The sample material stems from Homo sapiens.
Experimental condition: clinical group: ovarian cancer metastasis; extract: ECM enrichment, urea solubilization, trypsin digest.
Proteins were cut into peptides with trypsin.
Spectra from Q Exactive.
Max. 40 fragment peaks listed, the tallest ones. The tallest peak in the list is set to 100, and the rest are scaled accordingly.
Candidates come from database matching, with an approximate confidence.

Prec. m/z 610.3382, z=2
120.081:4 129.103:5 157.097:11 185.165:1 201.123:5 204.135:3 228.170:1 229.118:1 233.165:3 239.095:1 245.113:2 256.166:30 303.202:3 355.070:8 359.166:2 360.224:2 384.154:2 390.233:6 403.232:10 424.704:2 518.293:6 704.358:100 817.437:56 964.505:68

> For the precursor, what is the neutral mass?
It comes to 1218.662 Da, via (m/z − 1.00728) × 2.

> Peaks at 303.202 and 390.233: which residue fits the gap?
Measured gap 87.031 versus residue mass 87.032: a match to serine (S).

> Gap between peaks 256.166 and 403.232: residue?
A residue mass of 147.068, that of phenylalanine (F), matches the observed gap of 147.066.

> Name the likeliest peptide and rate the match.
1. [+43.0058]-LVFLGEQSVGK [probable]

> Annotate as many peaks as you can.
* 120.081 = Imm-F
* 129.103 = a1
* 157.097 = b1
* 204.135 = y2
* 228.170 = a2
* 256.166 = b2
* 303.202 = y3
* 390.233 = y4
* 403.232 = b3
* 518.293 = y5
* 704.358 = y7
* 817.437 = y8
* 964.505 = y9

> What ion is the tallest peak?
m/z 704.358 represents y7, namely the last 7 residues (GEQSVGK), charge 1+.

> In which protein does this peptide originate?
Ras-related protein Rab-6A (RAB6A, P20340), residues 16 to 26 (not unique: other genes encoding it, 1).

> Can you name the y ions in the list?
y2, y3, y4, y5, y7, y8 and y9.